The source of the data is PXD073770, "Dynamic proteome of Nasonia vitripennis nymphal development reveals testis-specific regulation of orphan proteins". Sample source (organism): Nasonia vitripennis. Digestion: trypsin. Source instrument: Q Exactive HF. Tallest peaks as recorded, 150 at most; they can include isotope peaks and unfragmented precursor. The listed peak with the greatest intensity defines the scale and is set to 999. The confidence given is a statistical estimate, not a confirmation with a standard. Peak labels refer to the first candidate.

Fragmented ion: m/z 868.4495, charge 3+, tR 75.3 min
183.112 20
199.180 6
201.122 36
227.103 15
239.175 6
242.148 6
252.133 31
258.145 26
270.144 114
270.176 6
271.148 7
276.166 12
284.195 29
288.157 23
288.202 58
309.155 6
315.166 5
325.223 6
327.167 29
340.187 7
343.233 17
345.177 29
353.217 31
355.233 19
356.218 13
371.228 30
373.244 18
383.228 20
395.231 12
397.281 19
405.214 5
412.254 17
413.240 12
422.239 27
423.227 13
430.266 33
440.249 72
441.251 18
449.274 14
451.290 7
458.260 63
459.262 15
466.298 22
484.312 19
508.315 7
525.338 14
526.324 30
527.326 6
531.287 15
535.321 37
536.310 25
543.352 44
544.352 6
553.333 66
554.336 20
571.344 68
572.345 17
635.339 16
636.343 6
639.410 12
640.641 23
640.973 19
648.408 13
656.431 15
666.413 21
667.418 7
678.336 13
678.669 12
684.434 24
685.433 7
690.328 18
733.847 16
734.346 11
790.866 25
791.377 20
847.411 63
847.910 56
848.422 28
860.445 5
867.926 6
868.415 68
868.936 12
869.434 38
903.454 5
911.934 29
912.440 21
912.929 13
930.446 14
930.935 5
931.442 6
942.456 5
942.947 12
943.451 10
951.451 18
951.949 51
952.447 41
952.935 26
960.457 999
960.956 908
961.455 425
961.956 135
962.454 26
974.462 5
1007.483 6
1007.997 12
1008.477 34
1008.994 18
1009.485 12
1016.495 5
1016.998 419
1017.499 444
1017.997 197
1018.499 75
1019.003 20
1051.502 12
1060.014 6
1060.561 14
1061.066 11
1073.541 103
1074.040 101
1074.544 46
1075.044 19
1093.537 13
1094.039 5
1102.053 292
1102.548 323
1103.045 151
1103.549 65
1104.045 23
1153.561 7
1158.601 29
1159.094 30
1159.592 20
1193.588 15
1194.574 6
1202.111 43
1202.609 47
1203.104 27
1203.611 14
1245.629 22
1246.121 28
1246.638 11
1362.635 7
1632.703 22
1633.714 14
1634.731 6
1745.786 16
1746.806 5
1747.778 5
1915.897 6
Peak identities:
288.202: y2 +LR
531.287: y4 +NE
903.454: y7 +SRE
1153.561: y9 +YS
690.328: y11++ +PE
733.847: y12++ +S
790.866: y13++ +N
847.411: y14++ +L
911.934: y15++ +E
960.457: y16++ +P
1016.998: y17++ +L
1073.541: y18++ +I
1102.053: y19++ +G
1158.601: y20++ +L
1202.111: y21++ +S
1245.629: y22++ +S
201.122: b2 +LS
288.157: b3 +S
458.260: b5 +LG
571.344: b6 +I
684.434: b7 +L
1362.635: y11-NH3
951.451: y16-H2O++
951.949: y16-NH3++
1007.997: y17-H2O++
1008.477: y17-NH3++
1093.537: y19-NH3++
1193.588: y21-NH3++
183.112: b2-H2O
270.144: b3-H2O
383.228: b4-H2O
440.249: b5-H2O
553.333: b6-H2O
666.413: b7-H2O
430.266: a5
543.352: a6
656.431: a7
227.103: int PE
258.145: int SLG
284.195: int LGI
315.166: int LNS
340.187: int LPE
345.177: int SSLG
371.228: int SLGI
397.281: int LGIL
271.148: b3-H2O 13C
441.251: b5-H2O 13C
459.262: b5 13C
544.352: a6 13C
554.336: b6-H2O 13C
572.345: b6 13C
667.418: b7-H2O 13C
685.433: b7 13C
734.346: y12++ 13C
847.910: y14++ 13C
912.440: y15++ 13C
952.447: y16-NH3++ 13C
960.956: y16++ 13C
961.455: y16++ 13C2
961.956: y16++ 13C3
1017.499: y17++ 13C
1017.997: y17++ 13C2
1018.499: y17++ 13C3
1074.040: y18++ 13C
1074.544: y18++ 13C2
1075.044: y18++ 13C3
1094.039: y19-NH3++ 13C
1102.548: y19++ 13C
1103.045: y19++ 13C2
1103.549: y19++ 13C3
1159.094: y20++ 13C
1159.592: y20++ 13C2
1202.609: y21++ 13C
1203.104: y21++ 13C2
1203.611: y21++ 13C3
1246.121: y22++ 13C
Peptide: LSSLGILPELNSPEYSSRENELR (prob. 99%)
Modifications: none
Matched intensity: 85%
Cleavages seen: 16 of 22
Residues the ladder does not order: P13-E14, Y15-S16, S17-E19, N20-E21, L22-R23